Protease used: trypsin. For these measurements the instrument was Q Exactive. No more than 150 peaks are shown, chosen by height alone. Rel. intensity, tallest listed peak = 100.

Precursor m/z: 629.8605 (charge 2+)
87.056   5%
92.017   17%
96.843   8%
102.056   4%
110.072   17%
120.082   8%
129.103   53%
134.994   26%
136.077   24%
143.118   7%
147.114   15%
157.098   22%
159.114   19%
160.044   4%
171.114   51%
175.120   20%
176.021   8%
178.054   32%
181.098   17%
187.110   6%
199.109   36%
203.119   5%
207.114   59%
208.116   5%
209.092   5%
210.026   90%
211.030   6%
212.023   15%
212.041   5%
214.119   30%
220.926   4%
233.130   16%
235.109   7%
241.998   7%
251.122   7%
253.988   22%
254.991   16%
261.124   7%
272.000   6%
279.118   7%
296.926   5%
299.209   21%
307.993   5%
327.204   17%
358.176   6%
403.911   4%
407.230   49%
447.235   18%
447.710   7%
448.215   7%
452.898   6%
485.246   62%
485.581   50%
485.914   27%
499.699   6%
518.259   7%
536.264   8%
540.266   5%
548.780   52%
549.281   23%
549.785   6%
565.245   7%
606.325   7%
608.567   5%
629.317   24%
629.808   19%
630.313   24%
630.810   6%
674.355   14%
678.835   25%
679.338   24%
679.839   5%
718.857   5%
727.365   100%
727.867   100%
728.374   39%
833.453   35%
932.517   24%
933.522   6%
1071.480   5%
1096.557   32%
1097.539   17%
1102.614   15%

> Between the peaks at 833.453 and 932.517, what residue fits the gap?
A difference of 99.064 is observed; it matches valine (V), residue mass 99.068.

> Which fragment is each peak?
129.103 a_2, 407.230 y_3, 833.453 y_7, 214.119 b_3, 136.077 imm. Y, 932.517 y_8, 157.098 b_2, 299.209 a_4, 327.204 b_4, 1102.614 y_10, 147.114 y_1, 606.325 y_5, 518.259 y_4-NH3, 933.522 y_8 isotope, 87.056 imm. N

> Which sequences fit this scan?
#1 GVGLVNIAQPYK, probability 99%

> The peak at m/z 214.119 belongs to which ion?
The identity of the m/z 214.119 peak is b_3: the first 3 residues (GVG), charge 1+.

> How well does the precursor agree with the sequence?
The m/z should be 629.8613 in theory, so the error is -1.3 ppm.

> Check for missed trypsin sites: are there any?
No missed sites.

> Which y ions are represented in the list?
y1, y3, y5, y7, y8 and y10.